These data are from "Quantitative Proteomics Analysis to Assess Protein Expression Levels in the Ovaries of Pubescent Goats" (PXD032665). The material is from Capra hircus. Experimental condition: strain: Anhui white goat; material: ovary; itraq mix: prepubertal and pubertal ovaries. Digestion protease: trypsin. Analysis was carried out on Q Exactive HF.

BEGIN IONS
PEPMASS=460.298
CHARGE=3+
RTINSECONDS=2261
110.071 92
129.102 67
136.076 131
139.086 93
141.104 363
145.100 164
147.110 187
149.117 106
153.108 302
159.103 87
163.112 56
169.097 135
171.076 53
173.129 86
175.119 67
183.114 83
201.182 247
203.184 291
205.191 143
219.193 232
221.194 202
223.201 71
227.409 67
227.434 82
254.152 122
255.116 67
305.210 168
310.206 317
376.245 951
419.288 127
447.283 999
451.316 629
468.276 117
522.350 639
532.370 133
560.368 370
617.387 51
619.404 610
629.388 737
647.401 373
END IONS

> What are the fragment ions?
451.316 = y1, 522.350 = y2, 619.404 = y3, 310.206 = y3^2, 376.245 = b1, 447.283 = b2, 560.368 = b3, 647.401 = b4, 629.388 = b4-H2O, 419.288 = a2, 532.370 = a3, 169.097 = internal PA, 305.210 = cleaved tag

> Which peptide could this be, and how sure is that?
(itraq8)-AALSLPAK(itraq8) (near certain)

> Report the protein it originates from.
Nucleolar and coiled-body phosphoprotein 1 (NOLC1, G1DG38), residues 454 to 461; the same sequence is also encoded elsewhere (other genes: 1).